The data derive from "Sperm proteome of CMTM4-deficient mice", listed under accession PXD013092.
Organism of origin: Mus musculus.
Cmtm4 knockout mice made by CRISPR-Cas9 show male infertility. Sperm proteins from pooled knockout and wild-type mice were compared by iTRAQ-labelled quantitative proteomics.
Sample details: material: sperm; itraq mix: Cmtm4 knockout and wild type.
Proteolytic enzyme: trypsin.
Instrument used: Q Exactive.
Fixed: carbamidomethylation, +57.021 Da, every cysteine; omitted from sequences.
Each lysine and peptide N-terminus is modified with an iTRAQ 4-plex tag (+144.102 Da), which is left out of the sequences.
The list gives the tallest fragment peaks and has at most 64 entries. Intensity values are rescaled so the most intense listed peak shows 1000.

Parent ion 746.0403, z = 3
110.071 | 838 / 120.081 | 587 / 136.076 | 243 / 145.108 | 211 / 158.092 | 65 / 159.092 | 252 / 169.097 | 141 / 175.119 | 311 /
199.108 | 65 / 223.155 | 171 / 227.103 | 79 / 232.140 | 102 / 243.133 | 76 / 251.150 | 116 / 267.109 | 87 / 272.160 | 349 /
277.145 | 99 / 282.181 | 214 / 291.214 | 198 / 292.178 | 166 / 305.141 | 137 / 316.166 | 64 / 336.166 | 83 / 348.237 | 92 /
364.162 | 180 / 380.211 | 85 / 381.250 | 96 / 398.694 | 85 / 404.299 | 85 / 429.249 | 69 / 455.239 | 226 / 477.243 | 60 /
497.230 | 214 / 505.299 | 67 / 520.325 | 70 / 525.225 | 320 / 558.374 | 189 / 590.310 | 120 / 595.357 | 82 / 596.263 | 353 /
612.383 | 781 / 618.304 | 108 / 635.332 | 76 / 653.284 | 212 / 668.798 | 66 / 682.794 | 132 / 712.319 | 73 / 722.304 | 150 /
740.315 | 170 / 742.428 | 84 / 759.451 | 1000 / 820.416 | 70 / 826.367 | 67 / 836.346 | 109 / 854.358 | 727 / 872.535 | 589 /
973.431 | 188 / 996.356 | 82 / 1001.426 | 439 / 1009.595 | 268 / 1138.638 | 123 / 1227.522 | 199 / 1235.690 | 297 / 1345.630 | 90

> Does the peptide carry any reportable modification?
No, none.

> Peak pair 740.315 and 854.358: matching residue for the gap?
Subtraction gives 114.043, which matches the residue mass of asparagine (N) (114.043).

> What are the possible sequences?
CGYAGSNFPEHIFPALVGR
P(correct): 0.99

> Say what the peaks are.
- 110.071: imm H
- 120.081: imm F
- 136.076: imm Y
- 145.108: cleaved tag
- 158.092: y(1)-NH3
- 169.097: internal PA
- 175.119: y(1)
- 199.108: internal PE-CO
- 223.155: internal HI-CO
- 227.103: internal PE
- 232.140: y(2)
- 251.150: internal HI
- 267.109: internal EH
- 277.145: a(1)
- 282.181: internal PAL
- 305.141: b(1)
- 316.166: internal FPA
- 364.162: internal PEH
- 381.250: internal PALV
- 429.249: internal IFPA
- 477.243: internal PEHI
- 497.230: a(3)
- 505.299: y(9)++
- 525.225: b(3)
- 595.357: y(6)-NH3
- 596.263: b(4)
- 612.383: y(6)
- 653.284: b(5)
- 682.794: b(11)++
- 712.319: a(6)
- 722.304: b(6)-H2O
- 740.315: b(6)
- 742.428: y(7)-NH3
- 759.451: y(7)
- 826.367: a(7)
- 836.346: b(7)-H2O
- 854.358: b(7)
- 872.535: y(8)
- 973.431: a(8)
- 1001.426: b(8)
- 1009.595: y(9)
- 1138.638: y(10)
- 1227.522: b(10)
- 1235.690: y(11)

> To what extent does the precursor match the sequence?
The computed m/z is 746.0412; the error is therefore -1.2 ppm.

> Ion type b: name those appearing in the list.
b1, b3, b4, b5, b6, b7, b8, b10 and b11.